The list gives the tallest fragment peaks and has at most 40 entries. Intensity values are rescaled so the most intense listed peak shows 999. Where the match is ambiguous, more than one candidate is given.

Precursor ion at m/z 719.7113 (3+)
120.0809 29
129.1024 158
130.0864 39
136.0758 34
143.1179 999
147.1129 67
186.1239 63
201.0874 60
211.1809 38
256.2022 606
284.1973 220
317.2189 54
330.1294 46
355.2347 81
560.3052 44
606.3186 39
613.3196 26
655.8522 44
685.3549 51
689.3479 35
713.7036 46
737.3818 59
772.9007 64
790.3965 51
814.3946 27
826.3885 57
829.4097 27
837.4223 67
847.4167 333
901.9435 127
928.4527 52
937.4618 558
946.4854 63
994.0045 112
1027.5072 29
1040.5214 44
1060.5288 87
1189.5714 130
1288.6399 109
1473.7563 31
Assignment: (+57.02)-ILAEEAGKVENVGTENEGIK
Chance of being right: 80%
Close rivals: something else 20%
Peak assignments: 129.1024 y1-H2O, 130.0864 y1-NH3, 143.1179 a1, 147.1129 y1, 186.1239 internal GK, 201.0874 internal AE, 256.2022 a2, 284.1973 b2, 317.2189 y3, 330.1294 internal AEE, 355.2347 b3, 560.3052 y5, 606.3186 b11 2+, 613.3196 b5, 655.8522 b12 2+, 689.3479 y6, 713.7036 p-H2O 3+, 737.3818 y14 2+, 772.9007 y15 2+, 790.3965 y7, 829.4097 y8-H2O, 837.4223 y16 2+, 847.4167 y8, 901.9435 y17 2+, 928.4527 y18-H2O 2+, 937.4618 y18 2+, 946.4854 y9, 994.0045 y19 2+, 1060.5288 y10, 1189.5714 y11, 1288.6399 y12, 1473.7563 y14

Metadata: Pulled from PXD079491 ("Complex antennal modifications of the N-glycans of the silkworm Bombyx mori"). The material is from Bombyx mori. Experimental condition: extract: HILIC glycopeptide enrichment, trypsin in-solution digest. Cleavage enzyme: trypsin. The instrument was Q Exactive HF, and the fragmentation method was HCD.